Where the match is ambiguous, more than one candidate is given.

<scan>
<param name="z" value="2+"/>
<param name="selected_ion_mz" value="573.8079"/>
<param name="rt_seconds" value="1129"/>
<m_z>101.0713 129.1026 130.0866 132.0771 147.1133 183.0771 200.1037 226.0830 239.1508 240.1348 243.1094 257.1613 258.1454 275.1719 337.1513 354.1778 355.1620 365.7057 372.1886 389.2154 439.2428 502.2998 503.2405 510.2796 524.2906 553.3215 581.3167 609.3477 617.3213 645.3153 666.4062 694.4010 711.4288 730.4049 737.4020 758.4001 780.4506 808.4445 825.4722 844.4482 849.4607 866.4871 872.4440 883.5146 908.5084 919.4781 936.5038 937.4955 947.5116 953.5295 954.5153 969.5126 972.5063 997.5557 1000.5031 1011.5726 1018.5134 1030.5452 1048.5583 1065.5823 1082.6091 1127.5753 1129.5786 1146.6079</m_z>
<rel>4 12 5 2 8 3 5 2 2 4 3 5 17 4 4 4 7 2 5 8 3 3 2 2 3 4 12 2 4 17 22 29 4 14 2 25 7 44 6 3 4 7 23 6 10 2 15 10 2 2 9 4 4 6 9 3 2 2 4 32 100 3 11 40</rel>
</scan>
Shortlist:
- AQM(+15.99)RAAINQK [99%]
PTMs: oxidation on M3
Elemental formula: C46H83N17O15S
Error: +3.2 ppm
Share of listed intensity explained: 54%
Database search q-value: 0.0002
From protein: Transcription and mRNA export factor ENY2 (ENY2, Q9NPA8)
Residues: 10-19
Taxon: Homo sapiens
Observed mass: 1145.601 Da
Residues whose order the peaks leave open: A1-Q2, M3-R4
What each peak is: 147.1133 -> y(1) +K; 275.1719 -> y(2) +Q; 389.2154 -> y(3) +N; 502.2998 -> y(4) +I; 947.5116 -> y(8); 200.1037 -> b(2) +AQ; 503.2405 -> b(4) +M(+15.99)R; 645.3153 -> b(6) +AA; 758.4001 -> b(7) +I; 872.4440 -> b(8) +N; 1000.5031 -> b(9) +Q; 129.1026 -> y(1)-18; 130.0866 -> y(1)-17; 257.1613 -> y(2)-18; 258.1454 -> y(2)-17; 372.1886 -> y(3)-17; 883.5146 -> y(8)-64; 1011.5726 -> y(9)-64; 183.0771 -> b(2)-17; 439.2428 -> b(4)-64; 510.2796 -> b(5)-64; 581.3167 -> b(6)-64; 694.4010 -> b(7)-64; 808.4445 -> b(8)-64; 936.5038 -> b(9)-64; 617.3213 -> a(6); 730.4049 -> a(7); 844.4482 -> a(8); 972.5063 -> a(9); 1146.6079 -> parent; 101.0713 -> Q immonium

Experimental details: In terms of species, the sample is from Homo sapiens. Note that the peptides were measured with no protease digestion. Instrument | Orbitrap Fusion.